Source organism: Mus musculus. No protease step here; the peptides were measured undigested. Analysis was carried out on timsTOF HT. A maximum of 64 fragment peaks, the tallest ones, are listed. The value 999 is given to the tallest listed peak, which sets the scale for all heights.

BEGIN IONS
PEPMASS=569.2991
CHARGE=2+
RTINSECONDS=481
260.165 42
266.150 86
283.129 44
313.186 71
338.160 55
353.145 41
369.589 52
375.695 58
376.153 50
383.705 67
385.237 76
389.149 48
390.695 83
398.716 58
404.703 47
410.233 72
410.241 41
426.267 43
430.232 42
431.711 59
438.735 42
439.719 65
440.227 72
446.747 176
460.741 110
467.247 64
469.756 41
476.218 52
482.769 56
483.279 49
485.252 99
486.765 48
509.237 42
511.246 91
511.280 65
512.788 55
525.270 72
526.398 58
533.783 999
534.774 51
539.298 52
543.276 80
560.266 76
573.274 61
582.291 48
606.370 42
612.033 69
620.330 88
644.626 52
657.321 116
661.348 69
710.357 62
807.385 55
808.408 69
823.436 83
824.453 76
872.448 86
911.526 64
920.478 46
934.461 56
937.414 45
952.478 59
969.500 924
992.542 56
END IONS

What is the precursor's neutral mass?
1136.584 Da, which is the difference m/z − 1.00728 multiplied by 2.

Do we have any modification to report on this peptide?
The answer is no.

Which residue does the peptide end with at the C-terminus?
Glutamine (Q).

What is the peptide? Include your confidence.
APPSKPDGQLQ
Match confidence: almost certain

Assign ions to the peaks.
260.165 y2
266.150 b3
313.186 int PSK
375.695 b8^2
410.241 int PPSK
439.719 b9^2
485.252 y9^2
525.270 y10-NH3^2
533.783 y10^2
560.266 y5
582.291 int PSKPDG
657.321 y6
872.448 y8
952.478 y9-NH3
969.500 y9